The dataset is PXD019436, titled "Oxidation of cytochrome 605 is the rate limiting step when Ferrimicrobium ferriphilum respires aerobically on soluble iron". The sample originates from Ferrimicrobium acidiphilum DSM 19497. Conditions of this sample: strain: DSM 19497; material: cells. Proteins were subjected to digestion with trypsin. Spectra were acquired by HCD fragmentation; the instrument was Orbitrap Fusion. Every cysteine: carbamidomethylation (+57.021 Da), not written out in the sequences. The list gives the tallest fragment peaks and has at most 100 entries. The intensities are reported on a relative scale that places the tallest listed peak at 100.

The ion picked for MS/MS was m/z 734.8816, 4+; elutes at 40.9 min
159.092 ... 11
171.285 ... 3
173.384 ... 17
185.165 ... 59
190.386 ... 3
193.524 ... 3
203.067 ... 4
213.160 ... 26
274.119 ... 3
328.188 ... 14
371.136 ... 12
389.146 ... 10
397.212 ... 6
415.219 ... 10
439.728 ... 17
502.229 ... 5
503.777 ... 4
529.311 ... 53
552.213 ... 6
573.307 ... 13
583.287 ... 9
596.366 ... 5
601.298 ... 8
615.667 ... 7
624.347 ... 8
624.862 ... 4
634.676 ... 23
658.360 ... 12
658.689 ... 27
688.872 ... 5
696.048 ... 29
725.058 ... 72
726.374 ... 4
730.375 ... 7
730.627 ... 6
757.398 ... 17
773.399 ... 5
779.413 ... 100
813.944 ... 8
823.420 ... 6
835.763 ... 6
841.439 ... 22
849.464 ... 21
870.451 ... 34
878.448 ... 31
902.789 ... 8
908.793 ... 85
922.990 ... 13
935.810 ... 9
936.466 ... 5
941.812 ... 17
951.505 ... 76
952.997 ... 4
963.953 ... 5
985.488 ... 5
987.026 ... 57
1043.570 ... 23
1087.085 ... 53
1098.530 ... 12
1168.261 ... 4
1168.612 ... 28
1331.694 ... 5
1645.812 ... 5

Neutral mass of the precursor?
Computed: 2935.497 Da. Method: (m/z − 1.00728) × 4.

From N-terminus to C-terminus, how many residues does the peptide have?
It contains 27 residues.

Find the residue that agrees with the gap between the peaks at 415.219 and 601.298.
The residue mass of tryptophan (W) is 186.079, which matches the gap of 186.079.

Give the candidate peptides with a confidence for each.
LVDSWYSLAGFALHEAGLKPHDPSVAR
Match probability: 0.99

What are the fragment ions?
W immonium 159.092, a2 185.165, int DS 203.067, b2 213.160, int SW 274.119, b3 328.188, int DSW-H2O 371.136, int DSW 389.146, b4-H2O 397.212, b4 415.219, y8(2+) 439.728, y9(2+) 503.777, y5 529.311, int DSWY 552.213, a5 573.307, b5-H2O 583.287, b5 601.298, y17(3+) 615.667, y12(2+) 624.347, y18(3+) 634.676, y19(3+) 658.360, y19(3+) M+1 658.689, y13(2+) 688.872, y20(3+) 696.048, y21(3+) 725.058, parent-H2O(4+) 730.375, parent-NH3(4+) 730.627, y14(2+) 757.398, y22(3+) 779.413, y15(2+) 813.944, b23(3+) 835.763, y23(3+) 841.439, y16(2+) 849.464, y24(3+) 870.451, y8 878.448, y25(3+) 908.793, y17(2+) 922.990, y26(3+) 941.812, y18(2+) 951.505, y19(2+) 987.026, y20(2+) 1043.570, y21(2+) 1087.085, y22(2+) 1168.612